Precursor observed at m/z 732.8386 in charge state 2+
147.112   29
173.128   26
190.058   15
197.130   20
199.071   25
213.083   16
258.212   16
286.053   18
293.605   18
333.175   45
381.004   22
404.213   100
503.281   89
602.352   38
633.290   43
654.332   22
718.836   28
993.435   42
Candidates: {"PVVMDCESTVQEK": "35%"}
Precursor neutral mass: 1463.663 Da
Peak annotations: y1+ at 147.112 | y3+ at 404.213 | y4+ at 503.281 | b2+ at 197.130

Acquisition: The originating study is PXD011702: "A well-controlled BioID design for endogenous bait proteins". Sample origin: Homo sapiens. Conditions of this sample: strain: HCT116; material: cells; treatment: doxorubicin and biotin; dose: doxorubicin 1 µM; biotin 50 µM; time: 24 h; medium: McCoy's 5A with dialyzed FBS; extract: streptavidin enrichment of biotinylated proteins. The digest was prepared with trypsin. MS instrument: Q Exactive. Where isotope peaks gave a fragment's charge, it was converted to its singly charged m/z.